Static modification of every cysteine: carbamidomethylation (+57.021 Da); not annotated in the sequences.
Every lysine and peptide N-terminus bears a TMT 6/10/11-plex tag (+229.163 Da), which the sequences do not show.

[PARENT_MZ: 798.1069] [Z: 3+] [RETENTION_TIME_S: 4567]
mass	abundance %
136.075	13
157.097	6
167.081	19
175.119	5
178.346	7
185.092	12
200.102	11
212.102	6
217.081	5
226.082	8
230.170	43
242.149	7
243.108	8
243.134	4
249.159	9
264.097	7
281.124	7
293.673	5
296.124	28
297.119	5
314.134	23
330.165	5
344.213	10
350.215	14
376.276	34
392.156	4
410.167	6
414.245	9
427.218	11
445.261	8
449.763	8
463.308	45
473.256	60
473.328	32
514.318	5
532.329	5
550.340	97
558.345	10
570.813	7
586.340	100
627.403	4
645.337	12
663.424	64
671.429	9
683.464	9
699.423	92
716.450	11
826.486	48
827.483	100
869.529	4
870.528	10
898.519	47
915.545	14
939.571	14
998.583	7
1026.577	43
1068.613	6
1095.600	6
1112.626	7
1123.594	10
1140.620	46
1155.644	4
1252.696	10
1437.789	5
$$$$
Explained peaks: Imm-Y (136.075), internal-PS-CO (157.097), internal-PS-H2O (167.081), internal-PS (185.092), internal-QA (200.102), internal-NP (212.102), internal-SE (217.081), whole tag (230.170), internal-LQ (242.149), internal-QN (243.108), internal-EL (243.134), internal-PSE-H2O (296.124), internal-PSE (314.134), internal-SEL (330.165), b1 (344.213), y1 (376.276), internal-PSEL (427.218), a2 (445.261), y2 (463.308), b2 (473.256), y3-H2O (532.329), y3 (550.340), a3 (558.345), b3 (586.340), y4 (663.424), a4 (671.429), b4 (699.423), y5 (826.486), b5 (827.483), a6 (870.528), b6 (898.519), y6 (939.571), a7 (998.583), b7 (1026.577), y7 (1068.613), a8 (1112.626), b8-NH3 (1123.594), b8 (1140.620), y8 (1155.644), y9 (1252.696)
Peptide matches:
* NELLQAQNPSELYLSSK [99%]
Monoisotopic mass: 2391.3051 Da; From protein: BAG family molecular chaperone regulator 5 (BAG5, Q9UL15); Position in protein: 291-307; Species: Homo sapiens; Residues the ladder does not order: none

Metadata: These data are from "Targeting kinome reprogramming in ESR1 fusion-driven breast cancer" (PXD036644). Organisms in this study: Homo sapiens and Mus musculus. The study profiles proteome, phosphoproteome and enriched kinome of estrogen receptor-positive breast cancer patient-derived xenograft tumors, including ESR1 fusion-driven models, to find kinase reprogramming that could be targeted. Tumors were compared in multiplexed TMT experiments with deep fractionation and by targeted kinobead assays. Cryo-pulverized tumors lysed in 8M urea, LysC/trypsin digested, TMT11 labelled, high-pH RP fractionated (96 to 25 fractions); Fe-NTA phosphopeptide enrichment; Easy-nLC 1200 with Orbitrap Fusion Lumos, HCD. Sample conditions: material: patient-derived xenograft tumor; clinical group: ER-positive breast cancer; fraction: 05. The protease used was trypsin. Fragmentation technique: HCD.